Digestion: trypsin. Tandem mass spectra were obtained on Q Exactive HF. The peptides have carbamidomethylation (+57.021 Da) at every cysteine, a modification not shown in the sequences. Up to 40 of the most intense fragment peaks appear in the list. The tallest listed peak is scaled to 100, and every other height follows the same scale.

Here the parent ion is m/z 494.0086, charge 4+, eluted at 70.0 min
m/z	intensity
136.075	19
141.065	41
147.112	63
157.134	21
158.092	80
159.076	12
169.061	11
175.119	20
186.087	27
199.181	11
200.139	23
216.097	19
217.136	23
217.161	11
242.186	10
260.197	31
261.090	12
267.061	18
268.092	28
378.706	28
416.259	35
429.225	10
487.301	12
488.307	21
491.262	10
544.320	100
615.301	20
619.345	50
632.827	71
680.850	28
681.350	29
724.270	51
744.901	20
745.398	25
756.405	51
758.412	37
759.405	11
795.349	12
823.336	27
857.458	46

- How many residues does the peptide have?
  It has 17 residues.

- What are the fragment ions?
  y1	147.112
a2	158.092
b2-NH3	169.061
b2	186.087
y2-H2O	242.186
y2	260.197
y6^2+	378.706
y7^2+	429.225
y4	488.307
y5	619.345
y11^2+	680.850
y11^2+ iso1	681.350
y12^2+	744.901
y12^2+ iso1	745.398
y6	756.405
y7	857.458

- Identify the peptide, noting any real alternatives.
  NADAIKFNELTHMEVLK (confidence 0.99)

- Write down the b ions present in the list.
  b2.